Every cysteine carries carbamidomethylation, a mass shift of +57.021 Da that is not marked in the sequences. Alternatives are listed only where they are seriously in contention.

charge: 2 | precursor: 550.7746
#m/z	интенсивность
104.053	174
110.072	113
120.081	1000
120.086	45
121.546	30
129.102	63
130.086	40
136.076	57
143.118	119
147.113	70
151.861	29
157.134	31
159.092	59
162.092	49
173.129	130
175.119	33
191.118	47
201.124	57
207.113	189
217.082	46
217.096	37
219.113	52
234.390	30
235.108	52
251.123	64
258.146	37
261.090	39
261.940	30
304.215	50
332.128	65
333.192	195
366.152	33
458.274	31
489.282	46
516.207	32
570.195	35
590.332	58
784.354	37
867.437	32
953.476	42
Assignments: imm F (120.081), y2 (333.192), a2 (207.113), y1 (147.113), y1-H2O (129.102), imm W (159.092), y5 (590.332), b2 (235.108), y4 (489.282), internal SE (217.082), y8 (953.476), y1-NH3 (130.086), b2-H2O (217.096), internal TGV (258.146)
Leading candidate: FSEFTGVWK (near certain, 99%)
Mass error: +0.7 ppm | Intensity explained: 57% | Bonds covered: 6 of 8 | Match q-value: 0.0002 | Protein: Programmed cell death protein 6 (PDCD6, O75340) | Measured neutral mass: 1099.535 Da | Specificity: one end was not made by the enzyme

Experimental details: The sample derives from Homo sapiens. Experimental condition: material: brain microvessels; extract: tryptic peptides (FASP). Proteins were subjected to digestion with trypsin. Instrument used: Q Exactive HF. Fragmentation used: HCD.